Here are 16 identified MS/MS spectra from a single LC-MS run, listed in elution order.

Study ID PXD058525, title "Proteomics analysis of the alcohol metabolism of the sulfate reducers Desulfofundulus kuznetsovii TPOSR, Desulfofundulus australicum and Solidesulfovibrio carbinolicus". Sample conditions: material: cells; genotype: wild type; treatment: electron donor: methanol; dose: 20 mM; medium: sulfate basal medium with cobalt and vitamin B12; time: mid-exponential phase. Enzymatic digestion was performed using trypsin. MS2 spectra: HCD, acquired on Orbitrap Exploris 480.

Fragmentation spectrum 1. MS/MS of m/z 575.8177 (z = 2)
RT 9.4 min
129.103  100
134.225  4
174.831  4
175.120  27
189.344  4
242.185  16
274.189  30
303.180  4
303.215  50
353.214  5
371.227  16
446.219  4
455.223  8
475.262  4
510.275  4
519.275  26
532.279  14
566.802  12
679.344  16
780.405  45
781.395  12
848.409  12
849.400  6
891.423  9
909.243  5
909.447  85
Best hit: LKETFGGDKR (0.99)
PTMs: none
Matched intensity: 68%
Residues the ladder does not order: G7-D8
Matched peaks: 175.120: y1 | 303.215: y2 | 475.262: y4 | 532.279: y5 | 679.344: y6 | 780.405: y7 | 909.447: y8 | 455.223: y8(2+) | 519.275: y9(2+) | 242.185: b2 | 371.227: b3 | 848.409: b8 | 891.423: y8-H2O | 446.219: y8-H2O(2+) | 510.275: y9-H2O(2+) | 353.214: b3-H2O | 566.802: precursor-H2O(2+)

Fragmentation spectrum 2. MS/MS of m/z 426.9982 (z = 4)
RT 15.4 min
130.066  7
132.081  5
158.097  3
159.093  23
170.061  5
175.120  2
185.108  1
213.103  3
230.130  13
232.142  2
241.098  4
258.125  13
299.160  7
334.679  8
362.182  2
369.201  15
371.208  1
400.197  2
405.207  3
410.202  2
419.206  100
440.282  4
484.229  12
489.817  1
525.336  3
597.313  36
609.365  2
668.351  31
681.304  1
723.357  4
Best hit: RNEAGQAVPRPILQR (0.90)
PTMs: none
Matched intensity: 4%
Residues the ladder does not order: R1-E3, A4-Q6, P9-Q14
Matched peaks: 175.120: y1 | 440.282: y7(2+) | 489.817: y8(2+) | 525.336: y9(2+) | 400.197: b3
Likely interfering peptide: WALDHGR (2+, m/z 427.72): 232.142: y2 | 258.125: b2 | 369.201: y3 | 371.208: b3 | 484.229: y4 | 597.313: y5 | 668.351: y6

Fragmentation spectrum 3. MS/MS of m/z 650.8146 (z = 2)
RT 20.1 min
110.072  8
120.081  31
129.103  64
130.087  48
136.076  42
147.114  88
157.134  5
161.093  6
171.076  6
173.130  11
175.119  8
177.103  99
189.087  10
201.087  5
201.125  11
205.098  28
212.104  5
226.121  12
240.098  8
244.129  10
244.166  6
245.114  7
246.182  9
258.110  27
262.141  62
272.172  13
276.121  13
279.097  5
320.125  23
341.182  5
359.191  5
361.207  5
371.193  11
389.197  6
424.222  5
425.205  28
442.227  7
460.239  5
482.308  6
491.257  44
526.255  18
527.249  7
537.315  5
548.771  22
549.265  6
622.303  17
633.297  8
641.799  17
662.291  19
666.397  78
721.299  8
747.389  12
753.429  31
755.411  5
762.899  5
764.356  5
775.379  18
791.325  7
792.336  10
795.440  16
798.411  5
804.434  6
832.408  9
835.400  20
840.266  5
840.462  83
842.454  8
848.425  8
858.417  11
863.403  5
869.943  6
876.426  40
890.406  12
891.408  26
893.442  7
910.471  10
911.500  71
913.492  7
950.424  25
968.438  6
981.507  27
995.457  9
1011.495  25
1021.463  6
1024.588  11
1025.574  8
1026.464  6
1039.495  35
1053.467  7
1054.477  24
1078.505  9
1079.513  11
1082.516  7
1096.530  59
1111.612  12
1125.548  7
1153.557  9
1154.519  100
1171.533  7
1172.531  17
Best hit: GFDADRITYDK (0.99)
PTMs: none
Matched intensity: 54%
Residues the ladder does not order: none
Matched peaks: 147.114: y1 | 262.141: y2 | 425.205: y3 | 526.255: y4 | 795.440: y6 | 910.471: y7 | 981.507: y8 | 491.257: y8(2+) | 1096.530: y9 | 548.771: y9(2+) | 622.303: y10(2+) | 205.098: b2 | 320.125: b3 | 662.291: b6 | 775.379: b7 | 876.426: b8 | 1039.495: b9 | 1154.519: b10 | 129.103: y1-H2O | 130.087: y1-NH3 | 244.129: y2-H2O | 245.114: y2-NH3 | 893.442: y7-NH3 | 1079.513: y9-NH3 | 858.417: b8-H2O | 177.103: a2 | 848.425: a8 | 1011.495: a9 | 279.097: YD internal | 120.081: imm F | 136.076: imm Y

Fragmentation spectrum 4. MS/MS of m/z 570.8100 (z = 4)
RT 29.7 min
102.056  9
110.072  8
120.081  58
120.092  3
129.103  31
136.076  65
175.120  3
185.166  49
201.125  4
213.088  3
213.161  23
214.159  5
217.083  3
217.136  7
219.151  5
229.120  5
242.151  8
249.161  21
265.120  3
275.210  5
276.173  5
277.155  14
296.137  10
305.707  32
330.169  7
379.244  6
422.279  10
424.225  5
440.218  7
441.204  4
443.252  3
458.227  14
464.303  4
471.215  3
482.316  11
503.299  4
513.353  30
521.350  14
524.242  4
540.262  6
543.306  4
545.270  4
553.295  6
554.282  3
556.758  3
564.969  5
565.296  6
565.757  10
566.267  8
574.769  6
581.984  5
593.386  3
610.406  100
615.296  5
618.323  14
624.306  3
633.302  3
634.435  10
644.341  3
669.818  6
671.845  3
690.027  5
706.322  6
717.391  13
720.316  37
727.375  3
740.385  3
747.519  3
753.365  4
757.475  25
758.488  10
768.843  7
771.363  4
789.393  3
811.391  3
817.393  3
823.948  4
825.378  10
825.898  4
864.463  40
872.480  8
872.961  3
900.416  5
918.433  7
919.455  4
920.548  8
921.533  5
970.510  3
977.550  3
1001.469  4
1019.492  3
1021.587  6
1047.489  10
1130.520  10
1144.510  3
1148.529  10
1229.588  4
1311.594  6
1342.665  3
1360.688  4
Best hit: IVETGRPETFETYFPPLRK (0.90)
PTMs: none
Matched intensity: 52%
Residues the ladder does not order: I1-V2, E3-T4, G5-E11, P16-K19
Matched peaks: 513.353: y4 | 610.406: y5 | 305.707: y5(2+) | 757.475: y6 | 379.244: y6(2+) | 920.548: y7 | 1021.587: y8 | 690.027: y17(3+) | 213.161: b2 | 443.252: b4 | 1360.688: b12 | 129.103: y1-H2O | 593.386: y5-NH3 | 864.463: b8-H2O | 1342.665: b12-H2O | 671.845: b12-H2O(2+) | 753.365: b13-H2O(2+) | 185.166: a2 | 201.125: VE-CO internal | 229.120: VE internal | 265.120: TY internal | 330.169: VET internal | 464.303: PPLR internal | 102.056: imm E | 120.081: imm F | 136.076: imm Y

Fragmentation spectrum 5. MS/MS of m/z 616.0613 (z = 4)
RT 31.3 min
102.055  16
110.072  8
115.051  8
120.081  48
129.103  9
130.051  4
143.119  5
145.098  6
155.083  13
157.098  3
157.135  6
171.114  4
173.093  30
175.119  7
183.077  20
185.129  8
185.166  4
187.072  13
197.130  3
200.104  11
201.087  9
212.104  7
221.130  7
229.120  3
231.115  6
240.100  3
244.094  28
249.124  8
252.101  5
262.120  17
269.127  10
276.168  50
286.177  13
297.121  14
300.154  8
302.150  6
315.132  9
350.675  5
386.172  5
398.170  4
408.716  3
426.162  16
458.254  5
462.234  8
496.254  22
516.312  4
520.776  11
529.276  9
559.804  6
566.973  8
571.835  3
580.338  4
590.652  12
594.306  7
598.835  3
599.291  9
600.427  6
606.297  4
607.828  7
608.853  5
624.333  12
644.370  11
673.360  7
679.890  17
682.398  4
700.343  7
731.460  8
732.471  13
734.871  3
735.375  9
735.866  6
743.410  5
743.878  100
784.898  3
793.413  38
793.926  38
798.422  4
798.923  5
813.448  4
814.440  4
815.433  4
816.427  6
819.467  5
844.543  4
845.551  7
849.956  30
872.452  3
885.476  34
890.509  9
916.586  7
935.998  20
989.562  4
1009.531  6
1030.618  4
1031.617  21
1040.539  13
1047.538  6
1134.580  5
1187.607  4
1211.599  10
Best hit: EAGGEFTALVPGRDTLFTHADTR (0.99)
PTMs: none
Matched intensity: 63%
Residues the ladder does not order: E1-A2, P11-F17, A20-D21
Matched peaks: 175.119: y1 | 276.168: y2 | 462.234: y4 | 599.291: y5 | 300.154: y5(2+) | 700.343: y6 | 350.675: y6(2+) | 743.878: y13(2+) | 496.254: y13(3+) | 793.413: y14(2+) | 529.276: y14(3+) | 849.956: y15(2+) | 566.973: y15(3+) | 885.476: y16(2+) | 590.652: y16(3+) | 935.998: y17(2+) | 624.333: y17(3+) | 1009.531: y18(2+) | 673.360: y18(3+) | 735.375: y20(3+) | 201.087: b2 | 315.132: b4 | 734.871: y13-H2O(2+) | 784.898: y14-NH3(2+) | 183.077: b2-H2O | 240.100: b3-H2O | 297.121: b4-H2O | 426.162: b5-H2O | 872.452: b17-H2O(2+) | 102.055: a1 | 173.093: a2 | 115.051: GG internal | 155.083: PG internal | 157.135: AL-CO internal | 185.129: AL internal | 187.072: GE internal | 197.130: VP internal | 221.130: FT-CO internal | 231.115: FT-H2O internal | 244.094: GGE internal | 249.124: FT internal | 286.177: TAL internal | 110.072: imm H | 120.081: imm F
Likely interfering peptide: AQDAIMALLKR (2+, m/z 615.36): 200.104: b2 | 386.172: b4 | 600.427: y5 | 731.460: y6 | 1030.618: y9

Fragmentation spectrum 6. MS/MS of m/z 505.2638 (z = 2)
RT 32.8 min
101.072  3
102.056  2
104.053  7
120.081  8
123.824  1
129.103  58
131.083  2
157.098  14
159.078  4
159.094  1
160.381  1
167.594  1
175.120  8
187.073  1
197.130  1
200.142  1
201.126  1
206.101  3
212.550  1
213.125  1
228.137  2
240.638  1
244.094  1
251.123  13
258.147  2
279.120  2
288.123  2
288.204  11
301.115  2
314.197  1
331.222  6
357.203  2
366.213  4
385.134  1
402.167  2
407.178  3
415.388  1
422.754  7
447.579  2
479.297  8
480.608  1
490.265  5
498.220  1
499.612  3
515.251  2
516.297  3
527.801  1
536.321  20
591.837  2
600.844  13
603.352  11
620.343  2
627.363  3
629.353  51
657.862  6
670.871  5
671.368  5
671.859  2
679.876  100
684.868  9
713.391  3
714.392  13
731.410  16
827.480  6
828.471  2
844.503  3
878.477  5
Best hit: MFQLSDLR (0.99)
PTMs: none
Matched intensity: 23%
Residues the ladder does not order: S5-D6
Matched peaks: 175.120: y1 | 288.204: y2 | 490.265: y4 | 603.352: y5 | 731.410: y6 | 366.213: y6(2+) | 878.477: y7 | 279.120: b2 | 407.178: b3 | 713.391: y6-H2O | 714.392: y6-NH3 | 357.203: y6-H2O(2+) | 251.123: a2 | 101.072: imm Q | 104.053: imm M | 120.081: imm F

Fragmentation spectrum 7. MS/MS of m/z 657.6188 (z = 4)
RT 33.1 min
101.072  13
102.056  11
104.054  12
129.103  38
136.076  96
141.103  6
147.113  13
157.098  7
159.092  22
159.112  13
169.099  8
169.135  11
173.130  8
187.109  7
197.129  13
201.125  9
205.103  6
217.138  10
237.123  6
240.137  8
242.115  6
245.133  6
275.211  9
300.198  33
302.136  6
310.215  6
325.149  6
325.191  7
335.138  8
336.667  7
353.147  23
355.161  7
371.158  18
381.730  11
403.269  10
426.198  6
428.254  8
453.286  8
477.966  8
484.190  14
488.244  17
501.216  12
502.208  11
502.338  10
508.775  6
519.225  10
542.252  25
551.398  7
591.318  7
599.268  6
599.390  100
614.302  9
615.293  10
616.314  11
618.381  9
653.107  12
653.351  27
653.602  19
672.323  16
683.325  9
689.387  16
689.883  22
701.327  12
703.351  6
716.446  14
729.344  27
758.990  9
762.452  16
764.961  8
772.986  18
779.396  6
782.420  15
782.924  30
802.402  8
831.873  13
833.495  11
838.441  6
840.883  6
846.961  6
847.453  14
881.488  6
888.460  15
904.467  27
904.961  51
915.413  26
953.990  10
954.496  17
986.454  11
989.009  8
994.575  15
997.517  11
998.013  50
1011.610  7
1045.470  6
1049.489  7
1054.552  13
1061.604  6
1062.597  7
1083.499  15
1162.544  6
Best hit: TPANRLDLLKLPVLPAGEGPSPEDK (0.90)
PTMs: none
Matched intensity: 24%
Residues the ladder does not order: T1-L8, K10-L11, P12-V13, G17-E18, P20-S21, P22-D24
Matched peaks: 147.113: y1 | 488.244: y4 | 672.323: y6 | 336.667: y6(2+) | 729.344: y7 | 915.413: y9 | 986.454: y10 | 1083.499: y11 | 542.252: y11(2+) | 881.488: b8 | 994.575: b9 | 618.381: b11(2+) | 716.446: b13(2+) | 477.966: b13(3+) | 772.986: b14(2+) | 129.103: y1-H2O | 1061.604: b21-H2O(2+) | 653.107: precursor-H2O(4+) | 653.351: precursor-NH3(4+) | 102.056: imm E | 653.602: precursor-NH3(4+) M+1
Likely interfering peptide: QGTTMLSVDEWGMKDLAYPVQKK (4+, m/z 657.09): 275.211: y2 | 403.269: y3 | 502.338: y4 | 519.225: b5 | 599.390: y5 | 762.452: y6 | 833.495: y7

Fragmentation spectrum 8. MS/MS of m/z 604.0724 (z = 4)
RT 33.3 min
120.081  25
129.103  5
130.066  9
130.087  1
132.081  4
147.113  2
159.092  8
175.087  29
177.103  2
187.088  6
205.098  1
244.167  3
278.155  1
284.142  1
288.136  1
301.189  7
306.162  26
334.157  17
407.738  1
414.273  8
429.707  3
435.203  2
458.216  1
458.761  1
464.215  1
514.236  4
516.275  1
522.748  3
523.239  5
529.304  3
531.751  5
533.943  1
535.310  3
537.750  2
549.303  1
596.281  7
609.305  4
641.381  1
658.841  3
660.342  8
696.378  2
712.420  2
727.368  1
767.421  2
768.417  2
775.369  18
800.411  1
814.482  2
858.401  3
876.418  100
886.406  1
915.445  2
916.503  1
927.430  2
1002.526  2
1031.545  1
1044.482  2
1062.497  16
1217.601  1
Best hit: KIIKESDPWVGEDGFAHLLMK (0.90)
PTMs: none
Matched intensity: 17%
Residues the ladder does not order: K1-D7, P8-W9, G11-E12, G14-F15, H17-L19
Matched peaks: 147.113: y1 | 278.155: y2 | 641.381: y5 | 712.420: y6 | 916.503: y8 | 458.761: y8(2+) | 1031.545: y9 | 516.275: y9(2+) | 1217.601: y11 | 609.305: y11(2+) | 658.841: y12(2+) | 800.411: y14(2+) | 533.943: y14(3+) | 814.482: b7 | 407.738: b7(2+) | 549.303: b9(2+) | 129.103: y1-H2O | 130.087: y1-NH3 | 120.081: imm F | 159.092: imm W

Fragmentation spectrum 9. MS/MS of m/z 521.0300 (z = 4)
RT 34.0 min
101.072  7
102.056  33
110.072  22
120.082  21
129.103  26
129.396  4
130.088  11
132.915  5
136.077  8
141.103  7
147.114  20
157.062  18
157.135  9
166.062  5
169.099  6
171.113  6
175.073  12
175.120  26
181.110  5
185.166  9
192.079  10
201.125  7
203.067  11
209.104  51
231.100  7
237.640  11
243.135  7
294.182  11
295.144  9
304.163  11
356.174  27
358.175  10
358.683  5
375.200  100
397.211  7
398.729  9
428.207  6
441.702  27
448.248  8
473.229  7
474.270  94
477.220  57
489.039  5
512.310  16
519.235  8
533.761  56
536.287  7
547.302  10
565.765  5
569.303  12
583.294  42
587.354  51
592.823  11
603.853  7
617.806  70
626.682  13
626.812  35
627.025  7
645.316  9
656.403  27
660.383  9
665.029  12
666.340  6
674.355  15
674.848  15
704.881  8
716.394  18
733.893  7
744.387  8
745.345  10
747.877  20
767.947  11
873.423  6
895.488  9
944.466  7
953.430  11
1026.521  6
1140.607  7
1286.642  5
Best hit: AHFYPEHALVSLELVAER (0.99)
PTMs: none
Matched intensity: 65%
Residues the ladder does not order: A1-H2, P5-H7
Matched peaks: 175.120: y1 | 304.163: y2 | 375.200: y3 | 474.270: y4 | 237.640: y4(2+) | 587.354: y5 | 294.182: y5(2+) | 716.394: y6 | 209.104: b2 | 356.174: b3 | 519.235: b4 | 441.702: b7(2+) | 953.430: b8 | 477.220: b8(2+) | 533.761: b9(2+) | 583.294: b10(2+) | 626.812: b11(2+) | 747.877: b13(2+) | 358.175: y3-NH3 | 617.806: b11-H2O(2+) | 674.355: b12-H2O(2+) | 181.110: a2 | 171.113: VA internal | 201.125: SL internal | 243.135: LE internal | 102.056: imm E | 110.072: imm H | 120.082: imm F | 136.077: imm Y

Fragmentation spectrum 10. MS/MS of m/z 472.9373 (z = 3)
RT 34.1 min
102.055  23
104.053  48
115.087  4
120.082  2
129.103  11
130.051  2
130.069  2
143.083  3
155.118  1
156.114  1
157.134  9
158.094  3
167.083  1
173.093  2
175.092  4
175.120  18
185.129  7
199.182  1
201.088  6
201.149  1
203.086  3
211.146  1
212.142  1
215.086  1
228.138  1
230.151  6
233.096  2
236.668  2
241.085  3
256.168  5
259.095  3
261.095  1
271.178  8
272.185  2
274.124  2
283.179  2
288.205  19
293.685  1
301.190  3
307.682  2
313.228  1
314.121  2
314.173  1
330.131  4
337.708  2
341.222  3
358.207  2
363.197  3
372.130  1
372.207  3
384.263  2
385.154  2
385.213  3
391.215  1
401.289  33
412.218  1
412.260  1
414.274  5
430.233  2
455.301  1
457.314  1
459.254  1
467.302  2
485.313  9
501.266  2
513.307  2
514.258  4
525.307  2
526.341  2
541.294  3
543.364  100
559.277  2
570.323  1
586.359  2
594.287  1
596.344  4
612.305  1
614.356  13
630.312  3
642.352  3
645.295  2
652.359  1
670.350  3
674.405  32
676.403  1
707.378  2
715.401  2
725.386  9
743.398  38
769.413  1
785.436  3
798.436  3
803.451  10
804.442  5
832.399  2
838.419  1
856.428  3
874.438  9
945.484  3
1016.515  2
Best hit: TKALAEEMAAILR (0.99)
PTMs: none
Matched intensity: 84%
Residues the ladder does not order: T1-K2
Matched peaks: 175.120: y1 | 288.205: y2 | 401.289: y3 | 201.149: y3(2+) | 236.668: y4(2+) | 543.364: y5 | 272.185: y5(2+) | 674.405: y6 | 337.708: y6(2+) | 803.451: y7 | 230.151: b2 | 301.190: b3 | 414.274: b4 | 485.313: b5 | 614.356: b6 | 307.682: b6(2+) | 743.398: b7 | 372.207: b7(2+) | 874.438: b8 | 945.484: b9 | 1016.515: b10 | 158.094: y1-NH3 | 271.178: y2-NH3 | 384.263: y3-NH3 | 455.301: y4-NH3 | 526.341: y5-NH3 | 785.436: y7-H2O | 212.142: b2-H2O | 283.179: b3-H2O | 467.302: b5-H2O | 596.344: b6-H2O | 725.386: b7-H2O | 363.197: b7-H2O(2+) | 856.428: b8-H2O | 457.314: a5 | 586.359: a6 | 715.401: a7 | 115.087: AA-CO internal | 143.083: AA internal | 157.134: AL-CO internal | 173.093: AE-CO internal | 175.092: MA-CO internal | 185.129: AL internal | 201.088: AE internal | 203.086: MA internal | 241.085: EE-H2O internal | 256.168: ALA internal | 259.095: EE internal | 274.124: MAA internal | 313.228: KAL internal | 314.173: LAE internal | 330.131: AEE internal | 385.213: ALAE internal | 102.055: imm E | 104.053: imm M

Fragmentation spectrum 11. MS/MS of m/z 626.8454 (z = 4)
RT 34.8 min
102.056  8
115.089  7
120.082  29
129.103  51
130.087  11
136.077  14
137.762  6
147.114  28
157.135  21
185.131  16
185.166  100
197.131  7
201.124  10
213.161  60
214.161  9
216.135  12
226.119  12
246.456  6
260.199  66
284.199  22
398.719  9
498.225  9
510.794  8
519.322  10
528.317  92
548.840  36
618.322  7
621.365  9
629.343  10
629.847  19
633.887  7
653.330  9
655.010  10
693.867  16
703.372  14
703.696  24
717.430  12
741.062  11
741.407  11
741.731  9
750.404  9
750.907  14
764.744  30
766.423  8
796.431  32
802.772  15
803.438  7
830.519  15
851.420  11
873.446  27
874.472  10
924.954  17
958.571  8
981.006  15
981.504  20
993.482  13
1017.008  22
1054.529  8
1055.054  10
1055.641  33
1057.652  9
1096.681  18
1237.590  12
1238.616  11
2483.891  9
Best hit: VLALFSKDMLESDPQISRVDIK (0.99)
PTMs: none
Matched intensity: 66%
Residues the ladder does not order: V1-L2, S6-K7, D8-M9, S12-D13, S17-D20
Matched peaks: 147.114: y1 | 260.199: y2 | 717.430: y6 | 830.519: y7 | 958.571: y8 | 1055.641: y9 | 528.317: y9(2+) | 629.343: y11(2+) | 693.867: y12(2+) | 750.404: y13(2+) | 873.446: y15(2+) | 981.006: y17(2+) | 1054.529: y18(2+) | 703.372: y18(3+) | 741.062: y19(3+) | 764.744: y20(3+) | 213.161: b2 | 284.199: b3 | 129.103: y1-H2O | 130.087: y1-NH3 | 519.322: y9-H2O(2+) | 741.407: y13-H2O(2+) | 185.166: a2 | 157.135: LA-CO internal | 185.131: LA internal | 201.124: IS internal | 216.135: SK internal | 226.119: PQ internal | 102.056: imm E | 120.082: imm F | 750.907: y13(2+) M+1 | 981.504: y17(2+) M+1

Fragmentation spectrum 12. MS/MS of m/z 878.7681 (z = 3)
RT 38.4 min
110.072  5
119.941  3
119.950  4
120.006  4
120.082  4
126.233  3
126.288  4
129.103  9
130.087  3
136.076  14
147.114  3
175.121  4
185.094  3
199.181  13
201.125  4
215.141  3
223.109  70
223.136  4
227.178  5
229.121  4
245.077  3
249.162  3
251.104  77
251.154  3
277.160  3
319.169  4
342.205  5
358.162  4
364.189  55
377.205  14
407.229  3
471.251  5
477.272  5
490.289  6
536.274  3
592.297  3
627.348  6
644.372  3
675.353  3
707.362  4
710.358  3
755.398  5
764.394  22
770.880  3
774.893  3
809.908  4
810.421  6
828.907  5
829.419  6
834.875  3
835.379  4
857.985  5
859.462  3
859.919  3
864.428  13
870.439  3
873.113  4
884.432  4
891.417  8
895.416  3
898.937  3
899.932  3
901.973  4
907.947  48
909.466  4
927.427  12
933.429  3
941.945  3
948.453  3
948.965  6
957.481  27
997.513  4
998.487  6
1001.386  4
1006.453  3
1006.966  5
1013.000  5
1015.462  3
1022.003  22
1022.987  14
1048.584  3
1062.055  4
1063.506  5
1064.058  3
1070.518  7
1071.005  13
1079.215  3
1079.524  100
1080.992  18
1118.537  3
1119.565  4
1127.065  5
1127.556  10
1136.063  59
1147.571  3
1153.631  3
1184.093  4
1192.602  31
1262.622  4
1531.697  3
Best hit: SYLIDEVSAENMERIEQHLTEK (0.99)
PTMs: none
Matched intensity: 75%
Residues the ladder does not order: S1-Y2, M12-E13, R14-E16, T20-E21
Matched peaks: 147.114: y1 | 377.205: y3 | 490.289: y4 | 627.348: y5 | 755.398: y6 | 1153.631: y9 | 707.362: y11(2+) | 764.394: y12(2+) | 828.907: y13(2+) | 864.428: y14(2+) | 907.947: y15(2+) | 957.481: y16(2+) | 1022.003: y17(2+) | 1079.524: y18(2+) | 1136.063: y19(2+) | 1192.602: y20(2+) | 251.104: b2 | 364.189: b3 | 477.272: b4 | 592.297: b5 | 129.103: y1-H2O | 130.087: y1-NH3 | 898.937: y15-H2O(2+) | 948.965: y16-NH3(2+) | 1013.000: y17-H2O(2+) | 1070.518: y18-H2O(2+) | 1071.005: y18-NH3(2+) | 1127.065: y19-H2O(2+) | 1127.556: y19-NH3(2+) | 1184.093: y20-NH3(2+) | 223.109: a2 | 199.181: LI-CO internal | 201.125: ID-CO internal | 215.141: LT internal | 227.178: LI internal | 229.121: ID internal | 245.077: DE internal | 251.154: HL internal | 342.205: LID internal | 358.162: IDE internal | 471.251: LIDE internal | 110.072: imm H | 136.076: imm Y

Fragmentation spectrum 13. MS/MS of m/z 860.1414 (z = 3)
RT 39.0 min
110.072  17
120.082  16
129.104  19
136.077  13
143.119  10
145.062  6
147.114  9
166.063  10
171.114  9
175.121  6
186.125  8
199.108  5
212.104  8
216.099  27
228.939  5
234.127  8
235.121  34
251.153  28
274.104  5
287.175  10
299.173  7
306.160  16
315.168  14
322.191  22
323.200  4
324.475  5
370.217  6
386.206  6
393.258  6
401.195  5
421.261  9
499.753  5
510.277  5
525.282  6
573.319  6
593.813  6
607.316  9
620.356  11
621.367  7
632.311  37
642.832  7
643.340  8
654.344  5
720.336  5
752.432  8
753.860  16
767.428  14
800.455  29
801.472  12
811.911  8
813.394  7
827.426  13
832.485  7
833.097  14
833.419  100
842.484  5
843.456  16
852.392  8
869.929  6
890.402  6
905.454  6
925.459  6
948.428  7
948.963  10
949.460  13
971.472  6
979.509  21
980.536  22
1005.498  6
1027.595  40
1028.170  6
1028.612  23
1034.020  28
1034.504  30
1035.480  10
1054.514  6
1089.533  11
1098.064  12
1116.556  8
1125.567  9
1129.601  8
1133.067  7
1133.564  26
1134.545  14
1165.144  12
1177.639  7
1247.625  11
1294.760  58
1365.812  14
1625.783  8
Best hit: LHAVQAFPDPHAPGLPGLFPVLER (0.90)
PTMs: none
Matched intensity: 28%
Residues the ladder does not order: L1-H2, Q5-A6, P8-D9, P10-H11, P13-L15, P16-E23
Matched peaks: 175.121: y1 | 1027.595: y9 | 1294.760: y12 | 1365.812: y13 | 800.455: y15(2+) | 251.153: b2 | 322.191: b3 | 421.261: b4 | 620.356: b6 | 767.428: b7 | 979.509: b9 | 607.316: b11(2+) | 642.832: b12(2+) | 299.173: AVQ internal | 306.160: PHA internal | 573.319: PHAPGL internal | 110.072: imm H | 120.082: imm F

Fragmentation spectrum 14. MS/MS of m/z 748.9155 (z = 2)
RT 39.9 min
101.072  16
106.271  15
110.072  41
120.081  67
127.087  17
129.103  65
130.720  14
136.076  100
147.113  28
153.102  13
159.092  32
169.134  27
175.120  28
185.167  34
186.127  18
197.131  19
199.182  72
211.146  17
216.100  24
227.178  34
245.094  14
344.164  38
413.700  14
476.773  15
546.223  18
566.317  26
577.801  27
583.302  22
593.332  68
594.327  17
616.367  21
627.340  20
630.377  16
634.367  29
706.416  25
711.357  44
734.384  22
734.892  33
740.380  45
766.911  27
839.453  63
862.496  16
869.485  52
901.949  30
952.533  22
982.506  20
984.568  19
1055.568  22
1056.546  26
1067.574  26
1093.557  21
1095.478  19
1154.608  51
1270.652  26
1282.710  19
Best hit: LITNWYLPSVYK (0.99)
PTMs: none
Matched intensity: 32%
Residues the ladder does not order: T3-N4, P8-Y11
Matched peaks: 147.113: y1 | 593.332: y5 | 706.416: y6 | 869.485: y7 | 1055.568: y8 | 1270.652: y10 | 227.178: b2 | 129.103: y1-H2O | 199.182: a2 | 136.076: imm Y | 159.092: imm W

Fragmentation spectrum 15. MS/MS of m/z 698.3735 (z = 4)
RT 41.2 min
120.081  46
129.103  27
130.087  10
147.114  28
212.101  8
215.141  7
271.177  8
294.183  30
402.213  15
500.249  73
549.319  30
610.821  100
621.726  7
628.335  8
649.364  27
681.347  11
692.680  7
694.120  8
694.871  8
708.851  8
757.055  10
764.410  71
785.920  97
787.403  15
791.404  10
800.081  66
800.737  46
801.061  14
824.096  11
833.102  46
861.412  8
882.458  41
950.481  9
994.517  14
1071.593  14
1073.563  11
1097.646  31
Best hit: RVEDFRPLLESLDARDELNEVFK (0.90)
PTMs: none
Matched intensity: 71%
Residues the ladder does not order: R1-D4, F5-R6, P7-D13, A14-E17, L18-N19
Matched peaks: 147.114: y1 | 294.183: y2 | 610.821: y10(2+) | 994.517: y17(2+) | 764.410: y19(3+) | 500.249: b4 | 402.213: b6(2+) | 785.920: b13(2+) | 681.347: b17(3+) | 757.055: b19(3+) | 800.081: b20(3+) | 833.102: b21(3+) | 129.103: y1-H2O | 130.087: y1-NH3 | 882.458: b7-H2O | 694.120: precursor-NH3(4+) | 120.081: imm F

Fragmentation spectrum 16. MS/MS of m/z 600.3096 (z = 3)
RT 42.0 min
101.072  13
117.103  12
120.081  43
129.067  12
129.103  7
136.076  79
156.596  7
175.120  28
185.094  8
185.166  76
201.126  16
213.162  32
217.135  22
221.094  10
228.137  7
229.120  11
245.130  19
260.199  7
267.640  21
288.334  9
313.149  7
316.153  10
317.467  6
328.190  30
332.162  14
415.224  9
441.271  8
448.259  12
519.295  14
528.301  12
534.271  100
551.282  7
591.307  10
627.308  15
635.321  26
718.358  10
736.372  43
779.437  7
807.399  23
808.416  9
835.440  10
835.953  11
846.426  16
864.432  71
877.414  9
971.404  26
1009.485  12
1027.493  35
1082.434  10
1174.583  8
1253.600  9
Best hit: VIDLSPFYGATTPFDR (0.99)
PTMs: none
Matched intensity: 79%
Residues the ladder does not order: V1-I2, S5-F7, P13-D15
Matched peaks: 175.120: y1 | 534.271: y4 | 267.640: y4(2+) | 635.321: y5 | 736.372: y6 | 807.399: y7 | 864.432: y8 | 1027.493: y9 | 213.162: b2 | 328.190: b3 | 441.271: b4 | 718.358: y6-H2O | 846.426: y8-H2O | 1009.485: y9-H2O | 1253.600: y11-H2O | 627.308: y11-H2O(2+) | 185.166: a2 | 101.072: GA-CO internal | 129.067: GA internal | 185.094: SP internal | 201.126: LS internal | 217.135: PF-CO internal | 221.094: YG internal | 229.120: ID internal | 245.130: PF internal | 316.153: DLS internal | 332.162: SPF internal | 120.081: imm F | 136.076: imm Y